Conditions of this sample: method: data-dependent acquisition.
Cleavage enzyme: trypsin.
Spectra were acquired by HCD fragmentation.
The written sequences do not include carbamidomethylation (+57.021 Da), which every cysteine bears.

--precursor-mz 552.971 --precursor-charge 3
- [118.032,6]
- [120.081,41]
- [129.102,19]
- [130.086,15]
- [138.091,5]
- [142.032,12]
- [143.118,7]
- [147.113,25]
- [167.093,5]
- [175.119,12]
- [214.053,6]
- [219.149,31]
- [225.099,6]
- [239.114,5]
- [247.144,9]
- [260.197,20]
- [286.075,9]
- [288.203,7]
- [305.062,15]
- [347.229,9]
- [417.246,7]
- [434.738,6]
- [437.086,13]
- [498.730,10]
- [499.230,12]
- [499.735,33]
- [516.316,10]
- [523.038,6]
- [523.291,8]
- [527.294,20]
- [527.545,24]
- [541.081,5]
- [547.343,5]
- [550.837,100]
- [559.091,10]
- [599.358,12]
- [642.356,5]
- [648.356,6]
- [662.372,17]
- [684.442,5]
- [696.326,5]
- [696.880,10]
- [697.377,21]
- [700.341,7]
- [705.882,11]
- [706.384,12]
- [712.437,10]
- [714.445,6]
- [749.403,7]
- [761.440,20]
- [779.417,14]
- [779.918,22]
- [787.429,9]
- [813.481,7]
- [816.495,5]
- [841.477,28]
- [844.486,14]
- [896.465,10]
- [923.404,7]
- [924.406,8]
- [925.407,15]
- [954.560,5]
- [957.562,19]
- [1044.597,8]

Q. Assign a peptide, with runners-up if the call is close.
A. VFQTHSPVIDSISVK (0.99)

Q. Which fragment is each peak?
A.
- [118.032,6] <?>
- [120.081,41] <immonium F>
- [129.102,19] <y1-H2O>
- [130.086,15] <y1-NH3>
- [138.091,5] <?>
- [142.032,12] <?>
- [143.118,7] <?>
- [147.113,25] <y1>
- [167.093,5] <?>
- [175.119,12] <?>
- [214.053,6] <?>
- [219.149,31] <a2>
- [225.099,6] <?>
- [239.114,5] <?>
- [247.144,9] <b2>
- [260.197,20] <?>
- [286.075,9] <?>
- [288.203,7] <?>
- [305.062,15] <?>
- [347.229,9] <?>
- [417.246,7] <?>
- [434.738,6] <?>
- [437.086,13] <?>
- [498.730,10] <?>
- [499.230,12] <?>
- [499.735,33] <?>
- [516.316,10] <?>
- [523.038,6] <?>
- [523.291,8] <?>
- [527.294,20] <?>
- [527.545,24] <?>
- [541.081,5] <?>
- [547.343,5] <?>
- [550.837,100] <?>
- [559.091,10] <?>
- [599.358,12] <?>
- [642.356,5] <?>
- [648.356,6] <y6>
- [662.372,17] <?>
- [684.442,5] <?>
- [696.326,5] <?>
- [696.880,10] <y13-H2O^2>
- [697.377,21] <?>
- [700.341,7] <b6>
- [705.882,11] <y13^2>
- [706.384,12] <y13^2 M+1>
- [712.437,10] <?>
- [714.445,6] <?>
- [749.403,7] <?>
- [761.440,20] <y7>
- [779.417,14] <y14^2>
- [779.918,22] <y14^2 M+1>
- [787.429,9] <?>
- [813.481,7] <?>
- [816.495,5] <?>
- [841.477,28] <?>
- [844.486,14] <?>
- [896.465,10] <b8>
- [923.404,7] <?>
- [924.406,8] <?>
- [925.407,15] <?>
- [954.560,5] <?>
- [957.562,19] <y9>
- [1044.597,8] <y10>

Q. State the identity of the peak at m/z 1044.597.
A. The ion at m/z 1044.597 is y10, corresponding to the last 10 residues (SPVIDSISVK), charge 1+.

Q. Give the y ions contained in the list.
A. y1, y6, y7, y9, y10, y13 and y14.

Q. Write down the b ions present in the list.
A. b2, b6 and b8.

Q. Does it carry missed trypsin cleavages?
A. No.